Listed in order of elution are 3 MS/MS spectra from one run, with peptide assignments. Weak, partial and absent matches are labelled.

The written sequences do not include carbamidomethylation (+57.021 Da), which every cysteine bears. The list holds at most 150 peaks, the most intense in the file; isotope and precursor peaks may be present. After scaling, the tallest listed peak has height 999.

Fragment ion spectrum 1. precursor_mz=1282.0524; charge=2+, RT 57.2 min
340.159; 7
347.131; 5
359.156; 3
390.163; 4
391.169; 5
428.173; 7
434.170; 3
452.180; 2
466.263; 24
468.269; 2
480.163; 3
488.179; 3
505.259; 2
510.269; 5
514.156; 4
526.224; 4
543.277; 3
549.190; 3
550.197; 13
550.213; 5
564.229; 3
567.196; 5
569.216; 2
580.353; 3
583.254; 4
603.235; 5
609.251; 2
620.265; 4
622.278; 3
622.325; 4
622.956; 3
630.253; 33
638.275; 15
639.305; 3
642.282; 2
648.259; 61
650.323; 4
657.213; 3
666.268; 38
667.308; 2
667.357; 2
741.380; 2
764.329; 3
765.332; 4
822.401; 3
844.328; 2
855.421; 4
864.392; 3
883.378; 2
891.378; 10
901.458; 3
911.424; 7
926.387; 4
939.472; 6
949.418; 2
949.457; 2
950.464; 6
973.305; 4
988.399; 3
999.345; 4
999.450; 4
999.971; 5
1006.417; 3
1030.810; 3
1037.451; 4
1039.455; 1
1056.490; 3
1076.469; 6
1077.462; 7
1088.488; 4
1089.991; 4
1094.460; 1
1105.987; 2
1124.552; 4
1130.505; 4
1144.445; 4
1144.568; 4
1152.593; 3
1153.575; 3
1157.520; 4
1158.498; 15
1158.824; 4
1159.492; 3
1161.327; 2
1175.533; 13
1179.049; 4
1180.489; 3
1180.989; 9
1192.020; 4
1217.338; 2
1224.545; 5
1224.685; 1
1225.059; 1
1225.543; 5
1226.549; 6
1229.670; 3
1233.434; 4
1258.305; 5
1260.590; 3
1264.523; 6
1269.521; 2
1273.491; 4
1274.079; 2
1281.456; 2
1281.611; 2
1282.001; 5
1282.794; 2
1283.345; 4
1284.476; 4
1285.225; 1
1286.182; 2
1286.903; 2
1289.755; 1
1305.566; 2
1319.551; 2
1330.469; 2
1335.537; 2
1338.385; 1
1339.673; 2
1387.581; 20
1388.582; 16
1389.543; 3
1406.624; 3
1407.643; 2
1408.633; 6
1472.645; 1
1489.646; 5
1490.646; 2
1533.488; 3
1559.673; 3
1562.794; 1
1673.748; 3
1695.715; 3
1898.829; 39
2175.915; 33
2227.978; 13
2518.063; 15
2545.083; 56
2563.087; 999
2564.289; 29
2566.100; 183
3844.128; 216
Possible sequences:
  DGYSGSVPQNAVETCSGCDIYVGK	fairly confident
Modifications: only the fixed ones; Formula: C106H163N29O41S2; Calculated monoisotopic mass: 2562.1003 Da; Error: -3.9 ppm; Intensity explained: 54%; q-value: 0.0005
Fragment assignments:
466.263  y(4)
549.190  b(6)-H2O
567.196  b(6)
638.275  a(7)
648.259  b(7)-H2O
666.268  b(7)
891.378  b(9)
911.424  y(8)
949.418  y(17)++
988.399  b(10)-NH3
1105.987  y(21)-NH3++
1157.520  b(12)-H2O
1175.533  b(12)
1224.545  y(23)++
2227.978  y(21)
2563.087  prec

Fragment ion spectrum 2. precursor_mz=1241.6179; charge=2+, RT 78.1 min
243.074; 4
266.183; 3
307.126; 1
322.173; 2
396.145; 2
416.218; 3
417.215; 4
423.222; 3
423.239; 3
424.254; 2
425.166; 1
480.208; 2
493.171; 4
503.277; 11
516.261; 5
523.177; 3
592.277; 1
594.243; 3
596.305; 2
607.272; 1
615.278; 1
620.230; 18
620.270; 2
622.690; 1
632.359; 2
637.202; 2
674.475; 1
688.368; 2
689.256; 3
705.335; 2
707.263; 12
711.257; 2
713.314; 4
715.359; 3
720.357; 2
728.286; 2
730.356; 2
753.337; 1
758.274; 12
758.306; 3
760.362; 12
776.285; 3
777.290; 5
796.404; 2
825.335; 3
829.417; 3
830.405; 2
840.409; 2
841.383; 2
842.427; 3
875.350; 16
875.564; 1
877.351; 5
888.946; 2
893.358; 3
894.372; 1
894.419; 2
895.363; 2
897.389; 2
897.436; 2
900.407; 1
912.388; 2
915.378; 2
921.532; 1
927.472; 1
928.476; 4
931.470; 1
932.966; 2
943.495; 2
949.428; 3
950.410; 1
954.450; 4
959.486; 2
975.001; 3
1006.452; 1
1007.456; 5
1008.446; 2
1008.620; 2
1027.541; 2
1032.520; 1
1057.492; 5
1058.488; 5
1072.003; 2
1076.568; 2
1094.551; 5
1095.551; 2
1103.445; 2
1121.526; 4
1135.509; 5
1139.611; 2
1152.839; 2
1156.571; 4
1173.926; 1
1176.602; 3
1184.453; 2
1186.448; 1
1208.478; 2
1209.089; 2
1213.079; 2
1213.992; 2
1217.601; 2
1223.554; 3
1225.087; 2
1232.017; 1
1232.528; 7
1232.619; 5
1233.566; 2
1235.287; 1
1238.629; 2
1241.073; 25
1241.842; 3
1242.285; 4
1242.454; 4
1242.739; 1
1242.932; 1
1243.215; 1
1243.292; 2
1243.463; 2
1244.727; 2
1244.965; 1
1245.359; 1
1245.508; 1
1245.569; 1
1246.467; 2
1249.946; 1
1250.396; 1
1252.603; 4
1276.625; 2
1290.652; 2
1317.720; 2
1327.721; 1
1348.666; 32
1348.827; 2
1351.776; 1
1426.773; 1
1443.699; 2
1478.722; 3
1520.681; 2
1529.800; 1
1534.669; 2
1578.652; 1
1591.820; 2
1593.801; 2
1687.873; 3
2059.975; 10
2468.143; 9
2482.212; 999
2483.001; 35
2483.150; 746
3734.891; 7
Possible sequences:
  FFKPGMSFDVAVEVVNPDSTPAK	tentative
Fragment assignments:
423.239  b(3)
503.277  y(5)
715.359  y(7)
829.417  y(8)
928.476  y(9)
932.966  b(17)++
1027.541  y(10)
1057.492  b(9)
1058.488  b(9) isotope
1094.551  y(21)++
1156.571  b(10)
1232.619  prec-H2O++
1238.629  y(12)-NH3
1687.873  y(16)
2059.975  y(20)

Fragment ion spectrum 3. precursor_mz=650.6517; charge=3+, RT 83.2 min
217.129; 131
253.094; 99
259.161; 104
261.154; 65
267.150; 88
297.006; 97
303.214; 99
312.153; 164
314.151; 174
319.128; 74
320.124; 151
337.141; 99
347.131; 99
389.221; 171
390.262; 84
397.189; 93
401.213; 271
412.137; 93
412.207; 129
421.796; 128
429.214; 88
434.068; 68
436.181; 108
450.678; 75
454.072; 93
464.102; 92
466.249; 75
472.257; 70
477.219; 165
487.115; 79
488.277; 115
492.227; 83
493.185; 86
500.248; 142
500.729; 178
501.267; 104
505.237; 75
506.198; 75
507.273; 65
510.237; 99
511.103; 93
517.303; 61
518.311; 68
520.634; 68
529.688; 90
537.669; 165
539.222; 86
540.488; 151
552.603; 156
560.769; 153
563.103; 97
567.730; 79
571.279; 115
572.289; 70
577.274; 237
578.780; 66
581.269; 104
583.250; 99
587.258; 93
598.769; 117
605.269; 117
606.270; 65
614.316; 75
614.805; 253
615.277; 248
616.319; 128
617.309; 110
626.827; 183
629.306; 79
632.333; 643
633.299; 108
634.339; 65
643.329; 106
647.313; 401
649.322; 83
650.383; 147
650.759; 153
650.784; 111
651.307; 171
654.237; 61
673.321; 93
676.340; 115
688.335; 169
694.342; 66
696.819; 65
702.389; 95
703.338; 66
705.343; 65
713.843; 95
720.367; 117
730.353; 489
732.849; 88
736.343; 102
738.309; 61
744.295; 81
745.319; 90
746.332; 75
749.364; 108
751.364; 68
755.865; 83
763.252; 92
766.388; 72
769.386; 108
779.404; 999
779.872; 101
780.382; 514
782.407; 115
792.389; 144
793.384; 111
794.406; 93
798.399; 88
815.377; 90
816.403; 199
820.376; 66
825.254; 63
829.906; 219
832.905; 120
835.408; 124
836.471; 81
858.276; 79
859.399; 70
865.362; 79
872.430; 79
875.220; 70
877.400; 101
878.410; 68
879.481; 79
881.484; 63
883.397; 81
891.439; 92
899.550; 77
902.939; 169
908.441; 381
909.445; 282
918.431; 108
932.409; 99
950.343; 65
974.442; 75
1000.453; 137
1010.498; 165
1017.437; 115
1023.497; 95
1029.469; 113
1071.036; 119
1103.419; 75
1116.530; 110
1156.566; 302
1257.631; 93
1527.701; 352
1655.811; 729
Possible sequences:
  FFPPSFAFTEFDVDRK	confident
Modifications: none; Formula: C95H128N20O25; Calculated monoisotopic mass: 1948.9359 Da; Error: -1.4 ppm; Intensity explained: 23%; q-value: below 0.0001
Fragment assignments:
259.161  y(4)++
267.150  a(2)
303.214  y(2)
401.213  y(3)-NH3
429.214  FPPS internal
500.248  PPSFA internal
517.303  y(4)
578.780  y(9)++
614.316  y(5)-H2O
632.333  y(5)
705.343  b(6)-H2O
779.404  y(6)
779.872  y(13)++
891.439  y(7)-NH3
908.441  y(7)
909.445  y(7) isotope
1156.566  y(9)
1655.811  y(14)

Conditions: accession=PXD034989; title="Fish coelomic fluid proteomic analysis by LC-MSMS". The peptides result from digestion with trypsin. Recorded on timsTOF Pro.